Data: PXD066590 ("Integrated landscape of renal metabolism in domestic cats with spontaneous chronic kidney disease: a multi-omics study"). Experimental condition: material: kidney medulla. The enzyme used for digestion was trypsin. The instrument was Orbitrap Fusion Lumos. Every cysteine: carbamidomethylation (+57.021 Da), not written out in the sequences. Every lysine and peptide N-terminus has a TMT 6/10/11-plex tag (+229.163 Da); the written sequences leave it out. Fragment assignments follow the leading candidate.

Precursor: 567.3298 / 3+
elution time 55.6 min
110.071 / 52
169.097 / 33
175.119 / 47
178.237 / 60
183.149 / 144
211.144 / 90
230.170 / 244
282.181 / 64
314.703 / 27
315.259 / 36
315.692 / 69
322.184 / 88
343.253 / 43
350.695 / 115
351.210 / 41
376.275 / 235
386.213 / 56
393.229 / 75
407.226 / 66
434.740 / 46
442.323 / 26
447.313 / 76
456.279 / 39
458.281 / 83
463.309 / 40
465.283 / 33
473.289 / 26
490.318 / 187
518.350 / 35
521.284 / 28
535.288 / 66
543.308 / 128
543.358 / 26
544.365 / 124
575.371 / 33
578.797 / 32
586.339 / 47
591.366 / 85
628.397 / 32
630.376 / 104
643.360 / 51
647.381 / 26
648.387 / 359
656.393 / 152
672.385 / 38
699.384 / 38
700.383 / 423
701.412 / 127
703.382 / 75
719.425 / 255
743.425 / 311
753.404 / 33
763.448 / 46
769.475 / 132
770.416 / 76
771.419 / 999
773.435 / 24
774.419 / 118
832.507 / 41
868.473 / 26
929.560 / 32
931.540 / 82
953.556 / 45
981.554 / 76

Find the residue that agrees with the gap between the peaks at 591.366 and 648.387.
Peak-to-peak difference 57.021; matches glycine (G), residue mass 57.021.

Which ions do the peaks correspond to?
y1: 376.275
y2: 490.318
y3: 591.366
y4: 648.387
y5: 719.425
y6: 832.507
y7: 929.560
y7^2+: 465.283
b1: 343.253
b2: 458.281
b3: 586.339
b4: 643.360
b5: 700.383
b6: 771.419
b7: 868.473
b8: 981.554
y2-NH3: 473.289
y4-H2O: 630.376
y4-H2O^2+: 315.692
y5-H2O: 701.412
y5-H2O^2+: 351.210
y7-H2O^2+: 456.279
b6-H2O: 753.404
a1: 315.259
a5: 672.385
a6: 743.425
a8: 953.556
internal AP: 169.097
internal PL-CO: 183.149
internal PL: 211.144
internal APL: 282.181
cleaved tag: 230.170

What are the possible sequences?
LDQGGAPLAGTNK - 0.99

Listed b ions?
b1, b2, b3, b4, b5, b6, b7 and b8.

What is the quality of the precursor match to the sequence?
The error is +0.3 ppm relative to the theoretical m/z of 567.3296.

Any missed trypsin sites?
Count: 0.